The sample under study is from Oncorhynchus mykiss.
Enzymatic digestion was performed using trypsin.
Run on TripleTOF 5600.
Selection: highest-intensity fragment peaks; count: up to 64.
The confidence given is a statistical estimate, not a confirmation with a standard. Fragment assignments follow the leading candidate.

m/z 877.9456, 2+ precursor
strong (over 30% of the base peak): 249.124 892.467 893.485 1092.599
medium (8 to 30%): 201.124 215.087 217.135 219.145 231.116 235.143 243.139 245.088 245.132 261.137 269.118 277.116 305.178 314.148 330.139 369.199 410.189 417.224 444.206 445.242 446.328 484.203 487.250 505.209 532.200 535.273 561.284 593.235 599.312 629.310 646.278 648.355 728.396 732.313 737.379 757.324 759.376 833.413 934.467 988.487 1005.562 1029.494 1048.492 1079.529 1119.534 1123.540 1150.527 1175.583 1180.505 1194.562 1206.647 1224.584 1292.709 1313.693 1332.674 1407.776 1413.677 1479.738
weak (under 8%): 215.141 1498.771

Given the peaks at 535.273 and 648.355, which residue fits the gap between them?
Spacing 113.082 -> leucine or isoleucine (L/I), residue mass 113.084.

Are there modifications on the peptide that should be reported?
Negative.

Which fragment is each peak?
- y3 +SAK, 305.178
- y5 +ET, 535.273
- y6 +L, 648.355
- y8 +PF, 892.467
- y9 +I, 1005.562
- y10 +S, 1092.599
- y12 +SL, 1292.709
- b2 +EF, 277.116
- y2-17, 201.124
- b3-18, 330.139
- b5-18, 532.200
- b7-18, 732.313
- a2, 249.124
- internal-SIPF, 445.242

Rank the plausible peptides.
EFADSLSIPFLETSAK 0.99